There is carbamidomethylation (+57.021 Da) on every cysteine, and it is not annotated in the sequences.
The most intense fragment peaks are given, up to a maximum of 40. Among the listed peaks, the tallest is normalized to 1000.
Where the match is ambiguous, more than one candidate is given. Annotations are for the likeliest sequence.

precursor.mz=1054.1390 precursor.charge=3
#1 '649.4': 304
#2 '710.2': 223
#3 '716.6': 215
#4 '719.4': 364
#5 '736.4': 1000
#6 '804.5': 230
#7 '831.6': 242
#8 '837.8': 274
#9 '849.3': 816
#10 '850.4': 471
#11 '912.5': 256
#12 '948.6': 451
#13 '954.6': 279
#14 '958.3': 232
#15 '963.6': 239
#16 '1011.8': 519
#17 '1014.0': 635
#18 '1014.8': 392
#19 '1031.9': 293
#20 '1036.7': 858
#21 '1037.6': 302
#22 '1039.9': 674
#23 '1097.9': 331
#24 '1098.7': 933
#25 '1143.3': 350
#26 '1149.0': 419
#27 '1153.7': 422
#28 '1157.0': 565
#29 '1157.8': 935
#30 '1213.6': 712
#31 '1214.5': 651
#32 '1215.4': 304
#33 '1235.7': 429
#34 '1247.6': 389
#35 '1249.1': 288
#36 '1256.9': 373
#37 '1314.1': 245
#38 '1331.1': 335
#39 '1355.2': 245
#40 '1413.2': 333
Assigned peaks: 649.4 y5 | 736.4 y6 | 948.6 y8 | 1235.7 y11 | 837.8 y15++ | 912.5 b7 | 963.6 b16++ | 1014.0 b17++ | 1157.0 b20++ | 1256.9 b22++ | 954.6 b16-H2O++
First choice: [+42.0106]-M[+15.9949]FFDAELSQMQTHVSDTSVVLSMDNNR 25%; else [+42.0106]-MFFDAELSQM[+15.9949]QTHVSDTSVVLSMDNNR 5%; else something unlisted 70%
The peaks do not settle the modification site.
Precursor neutral mass: 3159.395 Da

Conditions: The origin of the sample is Arabidopsis thaliana. Digestion of the proteins employed trypsin. MS/MS acquired on LTQ Orbitrap Velos. Fragment m/z values are accurate only to about 0.5.